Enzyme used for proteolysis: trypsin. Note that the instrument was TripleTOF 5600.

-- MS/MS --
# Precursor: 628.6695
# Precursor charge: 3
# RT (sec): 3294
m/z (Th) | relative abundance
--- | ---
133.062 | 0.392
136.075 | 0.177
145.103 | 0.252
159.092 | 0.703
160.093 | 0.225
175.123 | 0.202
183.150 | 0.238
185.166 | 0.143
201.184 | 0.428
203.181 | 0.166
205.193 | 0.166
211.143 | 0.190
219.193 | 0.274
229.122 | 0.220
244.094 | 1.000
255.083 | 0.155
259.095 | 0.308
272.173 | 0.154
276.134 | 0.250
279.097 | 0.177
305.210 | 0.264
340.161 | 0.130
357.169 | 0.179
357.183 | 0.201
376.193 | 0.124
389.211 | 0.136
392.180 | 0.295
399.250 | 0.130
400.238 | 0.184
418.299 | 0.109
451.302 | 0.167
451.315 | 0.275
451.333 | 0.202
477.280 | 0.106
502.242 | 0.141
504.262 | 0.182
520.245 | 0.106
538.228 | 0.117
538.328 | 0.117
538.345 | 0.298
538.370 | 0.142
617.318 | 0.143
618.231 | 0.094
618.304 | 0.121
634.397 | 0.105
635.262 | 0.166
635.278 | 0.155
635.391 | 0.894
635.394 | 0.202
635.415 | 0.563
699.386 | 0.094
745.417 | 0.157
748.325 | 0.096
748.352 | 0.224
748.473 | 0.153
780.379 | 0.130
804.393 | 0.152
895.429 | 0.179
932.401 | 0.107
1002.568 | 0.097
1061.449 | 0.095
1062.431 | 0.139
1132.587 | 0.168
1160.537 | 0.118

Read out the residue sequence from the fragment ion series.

For the precursor at m/z 628.6695 in charge state 3+, the neutral mass is 1882.987 Da.

Start at 19.018 (water plus a proton) and follow the y series from the C-terminus:
y1 451.315: +432.297 = K(+304.21)
y2 538.345: +87.030 = S
y3 635.394: +97.049 = P
y4 748.473: +113.079 = L/I
Step from the last y ion to MH+: 1135.52 = an unread stretch

Take a proton (1.007) as the start and read the b series from the N-terminus:
b2 244.094: +243.087 = a gap (could be D + Q, or E + N, or G + W, in either order)
b3 357.183: +113.089 = L/I
b4 520.245: +163.062 = Y
b5 635.262: +115.017 = D
b6 748.352: +113.090 = L/I
b7 895.429: +147.077 = F

b 895.429 plus y 748.473 differs from the neutral mass plus two protons by 241.10 = an unread stretch

Combined: <gap 243.087>LYDLF<gap 241.10>LPSK[iTRAQ8plex]. These steps give only the mass of each gap. Any L could be I.

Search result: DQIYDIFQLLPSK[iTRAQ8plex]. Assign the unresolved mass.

DQ weighs 243.086, for the gap of 243.087.
QL weighs 241.143, for the gap of 241.10.
The whole peptide comes to 1883.035 Da, against 1882.987 measured.

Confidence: firm
Peak annotations:
y1	451.315
y2	538.345
y3	635.394
y4	748.473
b2	244.094
b3	357.183
b4	520.245
b5	635.262
b6	748.352
b7	895.429
b3-NH3	340.161
b4-H2O	502.242
b5-NH3	618.231
internal IFQ	389.211
internal IYD	392.180
immonium Y	136.075
intact tag	305.210